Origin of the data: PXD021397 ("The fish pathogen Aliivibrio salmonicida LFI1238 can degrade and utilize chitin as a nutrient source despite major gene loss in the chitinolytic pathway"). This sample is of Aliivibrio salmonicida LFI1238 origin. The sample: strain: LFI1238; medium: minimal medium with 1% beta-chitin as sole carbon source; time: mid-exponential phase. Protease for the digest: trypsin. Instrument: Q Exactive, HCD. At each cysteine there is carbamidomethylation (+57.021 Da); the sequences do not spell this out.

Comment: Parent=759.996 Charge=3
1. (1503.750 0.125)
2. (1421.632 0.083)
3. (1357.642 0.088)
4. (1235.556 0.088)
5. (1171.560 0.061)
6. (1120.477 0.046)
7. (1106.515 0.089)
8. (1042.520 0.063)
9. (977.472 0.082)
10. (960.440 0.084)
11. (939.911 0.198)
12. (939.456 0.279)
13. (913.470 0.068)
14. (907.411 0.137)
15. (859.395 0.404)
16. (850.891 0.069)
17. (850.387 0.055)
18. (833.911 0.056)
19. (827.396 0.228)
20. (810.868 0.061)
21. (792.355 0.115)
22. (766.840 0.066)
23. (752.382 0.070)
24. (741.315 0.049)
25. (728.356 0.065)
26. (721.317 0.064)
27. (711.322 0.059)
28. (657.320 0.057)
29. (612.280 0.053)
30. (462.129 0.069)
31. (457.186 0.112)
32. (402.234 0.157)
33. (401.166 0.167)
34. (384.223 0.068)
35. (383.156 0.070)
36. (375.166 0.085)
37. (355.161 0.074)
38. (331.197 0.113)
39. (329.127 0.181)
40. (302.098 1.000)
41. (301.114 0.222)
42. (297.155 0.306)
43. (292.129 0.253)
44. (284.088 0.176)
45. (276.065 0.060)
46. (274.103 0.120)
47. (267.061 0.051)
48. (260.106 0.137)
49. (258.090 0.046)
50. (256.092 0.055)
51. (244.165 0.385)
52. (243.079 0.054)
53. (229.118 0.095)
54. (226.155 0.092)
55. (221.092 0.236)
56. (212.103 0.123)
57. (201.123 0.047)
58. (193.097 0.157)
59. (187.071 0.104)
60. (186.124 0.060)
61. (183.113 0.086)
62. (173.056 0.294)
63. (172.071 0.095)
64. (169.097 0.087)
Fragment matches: 244.165 is y2+ +PK, 331.197 is y3+ +S, 402.234 is y4+ +A, 721.317 is y7+ +GM(+15.99)D, 792.355 is y8+ +A, 977.472 is y10+ +GK, 1106.515 is y11+ +E, 1235.556 is y12+ +E, 1421.632 is y13+ +W, 711.322 is y13++, 810.868 is y15++ +AQ, 859.395 is y16++ +P, 173.056 is b2+ +N(+0.98)G, 302.098 is b3+ +E, 401.166 is b4+ +V, 226.155 is y2-H2O+, 384.223 is y4-H2O+, 657.320 is y7-CH4SO+, 728.356 is y8-CH4SO+, 913.470 is y10-CH4SO+, 960.440 is y10-NH3+, 1042.520 is y11-CH4SO+, 1171.560 is y12-CH4SO+, 1357.642 is y13-CH4SO+, 766.840 is y14-NH3++, 827.396 is y16-CH4SO++, 850.387 is y16-H2O++, 284.088 is b3-H2O+, 383.156 is b4-H2O+, 274.103 is a3+, 169.097 is int(PA), 186.124 is int(GK), 187.071 is int(GE), 201.123 is int(EV-CO), 229.118 is int(EV), 258.090 is int(CP), 260.106 is int(VC), 297.155 is int(PAQ), 329.127 is int(CPA), 457.186 is int(CPAQ), 612.280 is int(PAQWE), 741.315 is int(PAQWEE), 850.891 is y16-H2O++ isotope
Sequence: N(+0.98)GEVCPAQWEEGKAGM(+15.99)DASPK
Posterior probability: 95%
Not ruled out: nothing close
PTMs: deamidation on N1 and oxidation on M16 | Theoretical neutral mass: 2276.9678 Da | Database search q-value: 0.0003 | Protein: Thioredoxin peroxidase (VSAL_I2441, B6EK71) | Taxon: Aliivibrio salmonicida